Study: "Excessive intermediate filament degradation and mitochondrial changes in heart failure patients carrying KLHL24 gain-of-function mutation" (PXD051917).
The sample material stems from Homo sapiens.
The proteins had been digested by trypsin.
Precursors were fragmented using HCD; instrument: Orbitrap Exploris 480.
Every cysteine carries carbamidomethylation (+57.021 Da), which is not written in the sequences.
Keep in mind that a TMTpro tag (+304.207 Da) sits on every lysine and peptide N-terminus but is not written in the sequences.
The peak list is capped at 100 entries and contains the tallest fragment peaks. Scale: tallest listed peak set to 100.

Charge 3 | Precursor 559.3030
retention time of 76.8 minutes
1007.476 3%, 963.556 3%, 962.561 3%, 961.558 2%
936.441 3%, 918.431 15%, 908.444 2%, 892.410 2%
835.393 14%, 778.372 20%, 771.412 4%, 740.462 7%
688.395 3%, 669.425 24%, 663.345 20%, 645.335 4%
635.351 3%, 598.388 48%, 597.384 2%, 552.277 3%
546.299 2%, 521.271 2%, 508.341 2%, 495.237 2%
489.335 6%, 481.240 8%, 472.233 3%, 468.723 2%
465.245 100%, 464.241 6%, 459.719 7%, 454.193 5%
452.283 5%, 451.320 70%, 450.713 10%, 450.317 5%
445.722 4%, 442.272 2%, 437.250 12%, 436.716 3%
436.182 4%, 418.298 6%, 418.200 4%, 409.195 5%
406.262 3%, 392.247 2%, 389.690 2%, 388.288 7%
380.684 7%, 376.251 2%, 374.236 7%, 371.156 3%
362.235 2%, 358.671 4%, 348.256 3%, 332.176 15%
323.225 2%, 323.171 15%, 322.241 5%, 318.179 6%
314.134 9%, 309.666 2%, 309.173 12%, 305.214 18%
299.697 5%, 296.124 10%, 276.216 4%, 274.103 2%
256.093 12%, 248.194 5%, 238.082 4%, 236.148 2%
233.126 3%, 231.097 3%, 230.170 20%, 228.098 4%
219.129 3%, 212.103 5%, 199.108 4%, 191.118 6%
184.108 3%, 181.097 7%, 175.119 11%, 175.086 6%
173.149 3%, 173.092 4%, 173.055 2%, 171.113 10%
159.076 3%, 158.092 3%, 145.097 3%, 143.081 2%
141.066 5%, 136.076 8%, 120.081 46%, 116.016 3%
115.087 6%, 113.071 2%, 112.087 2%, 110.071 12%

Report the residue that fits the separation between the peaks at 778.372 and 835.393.
The gap equals 57.021 and corresponds to glycine (G), which has a residue mass of 57.021.

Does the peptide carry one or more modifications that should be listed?
No, there is none to report.

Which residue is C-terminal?
That is lysine (K).

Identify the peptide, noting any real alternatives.
CPTDGTAAFK
Confidence: confident

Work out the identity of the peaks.
internal AA-CO (115.09), Imm-F (120.08), internal GT-H2O (141.07), internal AA (143.08), internal TA-CO (145.10), internal GT (159.08), internal PT-CO (171.11), internal DG (173.06), internal TA (173.09), internal PT-H2O (181.10), internal PT (199.11), internal TDG-H2O (256.09), internal TDG (274.10), internal PTD-H2O (296.12), y2(2+) (299.70), cleaved tag (305.21), internal PTD (314.13), internal PTDG (371.16), a1 (437.25), y1 (451.32), b1 (465.25), y2 (598.39), a3 (635.35), b3-H2O (645.34), b3 (663.35), y3 (669.43), y4 (740.46), b4 (778.37), b5 (835.39), a6 (908.44), b6-H2O (918.43), b6 (936.44), b7 (1007.48)

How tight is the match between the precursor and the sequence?
Calculated m/z: 559.3038; error: -1.5 ppm.

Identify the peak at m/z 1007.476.
You are looking at b7 at m/z 1007.476, which corresponds to the first 7 residues (CPTDGTA), charge 1+.

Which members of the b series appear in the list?
b1, b3, b4, b5, b6 and b7.

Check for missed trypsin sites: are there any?
No.